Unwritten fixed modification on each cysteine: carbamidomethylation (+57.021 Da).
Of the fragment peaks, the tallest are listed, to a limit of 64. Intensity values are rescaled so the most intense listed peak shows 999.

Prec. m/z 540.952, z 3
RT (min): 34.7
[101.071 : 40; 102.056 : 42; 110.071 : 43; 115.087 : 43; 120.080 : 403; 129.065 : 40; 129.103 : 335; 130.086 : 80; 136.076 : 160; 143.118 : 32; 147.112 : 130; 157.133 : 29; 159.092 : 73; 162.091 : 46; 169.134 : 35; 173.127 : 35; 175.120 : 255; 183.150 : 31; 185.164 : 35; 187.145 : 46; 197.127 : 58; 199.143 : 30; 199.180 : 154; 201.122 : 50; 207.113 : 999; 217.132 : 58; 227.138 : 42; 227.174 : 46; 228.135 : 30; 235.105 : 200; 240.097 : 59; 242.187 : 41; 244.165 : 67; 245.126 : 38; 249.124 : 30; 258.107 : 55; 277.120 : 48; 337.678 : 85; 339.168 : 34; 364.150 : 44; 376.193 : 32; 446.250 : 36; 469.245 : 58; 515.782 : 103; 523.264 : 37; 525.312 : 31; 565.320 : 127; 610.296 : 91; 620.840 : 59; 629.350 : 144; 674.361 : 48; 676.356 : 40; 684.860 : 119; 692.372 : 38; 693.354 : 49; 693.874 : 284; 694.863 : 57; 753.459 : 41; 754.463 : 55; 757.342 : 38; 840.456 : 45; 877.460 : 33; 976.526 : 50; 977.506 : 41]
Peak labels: y1 (175.12), y3 (446.25), y5 (674.36), y5²⁺ (337.68), y8²⁺ (515.78), y9²⁺ (565.32), y10²⁺ (629.35), y11²⁺ (693.87), b2 (235.11), b3 (364.15), y10-NH3²⁺ (620.84), y11-H2O²⁺ (684.86), a2 (207.11), QV internal (228.14), EQ-H2O internal (240.10), LK internal (242.19), FE-CO internal (249.12), EQ internal (258.11), FE internal (277.12), imm Q (101.07), imm E (102.06), imm F (120.08)
Putative peptide: SFEQVLKDIDRDR (99%)
Mods: none | Matched intensity: 56% | Bond coverage: 7 of 12 | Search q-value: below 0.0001 | Precursor neutral mass: 1619.834 Da

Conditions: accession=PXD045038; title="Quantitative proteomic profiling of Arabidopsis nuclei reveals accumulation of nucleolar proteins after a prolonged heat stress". Sample source (organism): Arabidopsis thaliana. Sample details: strain: Col-0; material: seedling nuclei; time: 15-day-old seedlings; medium: MS medium with 1% sucrose; extract: nuclear protein extract. Proteolysis: trypsin. MS instrument: Q Exactive Plus.